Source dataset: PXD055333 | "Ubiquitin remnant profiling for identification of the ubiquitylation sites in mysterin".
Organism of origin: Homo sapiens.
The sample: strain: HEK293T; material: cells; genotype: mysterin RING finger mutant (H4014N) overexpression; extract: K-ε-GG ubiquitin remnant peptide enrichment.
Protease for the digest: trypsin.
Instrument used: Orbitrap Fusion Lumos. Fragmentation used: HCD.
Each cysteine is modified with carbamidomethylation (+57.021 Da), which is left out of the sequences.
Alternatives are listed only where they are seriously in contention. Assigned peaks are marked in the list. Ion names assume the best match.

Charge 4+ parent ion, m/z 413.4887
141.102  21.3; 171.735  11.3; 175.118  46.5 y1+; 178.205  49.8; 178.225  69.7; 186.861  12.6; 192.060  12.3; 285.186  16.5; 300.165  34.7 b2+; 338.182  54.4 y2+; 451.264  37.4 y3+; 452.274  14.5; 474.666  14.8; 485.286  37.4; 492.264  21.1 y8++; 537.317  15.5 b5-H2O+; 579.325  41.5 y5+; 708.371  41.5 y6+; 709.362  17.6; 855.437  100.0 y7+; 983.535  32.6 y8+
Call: K[GG]GLAAIKFEGAIYR
Estimated confidence: high, 95%
Modifications: a diglycine remnant of ubiquitin on K1 | Formula: C76H123N21O20 | Monoisotopic mass: 1649.9253 Da | Precursor mass error: +0.2 ppm | Cleavages seen: 8 of 13 | Species: Homo sapiens | Precursor neutral mass: 1649.926 Da | Order taken from the database: K1-G2, L3-I6, G10-A11